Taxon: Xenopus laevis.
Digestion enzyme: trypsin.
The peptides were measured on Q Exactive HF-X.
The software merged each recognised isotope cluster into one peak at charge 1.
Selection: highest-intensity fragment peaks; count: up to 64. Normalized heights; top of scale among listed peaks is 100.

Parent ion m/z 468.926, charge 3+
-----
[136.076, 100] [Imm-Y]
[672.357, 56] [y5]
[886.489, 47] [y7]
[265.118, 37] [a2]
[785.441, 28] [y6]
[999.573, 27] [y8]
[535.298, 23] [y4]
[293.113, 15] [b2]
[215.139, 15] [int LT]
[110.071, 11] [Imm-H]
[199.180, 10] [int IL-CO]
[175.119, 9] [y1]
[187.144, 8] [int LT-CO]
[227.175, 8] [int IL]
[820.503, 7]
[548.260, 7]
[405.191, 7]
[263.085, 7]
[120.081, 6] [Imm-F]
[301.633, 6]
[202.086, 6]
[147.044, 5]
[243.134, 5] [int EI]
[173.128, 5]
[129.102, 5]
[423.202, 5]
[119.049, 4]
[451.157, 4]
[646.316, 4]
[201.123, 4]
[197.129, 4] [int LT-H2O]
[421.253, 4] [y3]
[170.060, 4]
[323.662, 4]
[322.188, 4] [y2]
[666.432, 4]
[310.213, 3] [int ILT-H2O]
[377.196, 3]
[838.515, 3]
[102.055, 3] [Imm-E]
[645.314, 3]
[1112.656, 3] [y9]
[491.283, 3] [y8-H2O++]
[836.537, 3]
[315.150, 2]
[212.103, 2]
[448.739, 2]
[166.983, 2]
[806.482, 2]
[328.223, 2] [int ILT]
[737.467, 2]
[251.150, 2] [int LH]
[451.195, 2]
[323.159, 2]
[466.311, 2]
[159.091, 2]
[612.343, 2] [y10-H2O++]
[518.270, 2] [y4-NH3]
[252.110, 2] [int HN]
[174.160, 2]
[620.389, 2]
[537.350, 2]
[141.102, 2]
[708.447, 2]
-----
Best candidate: YEILTLHNVFR [secure, 99%]
PTMs: none | Molecular formula: C66H101N17O17 | Calculated mass: 1403.7561 Da | Share of listed intensity explained: 77% | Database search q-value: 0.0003 | Neutral mass: 1403.756 Da | Order not shown by the fragments: Y1-E2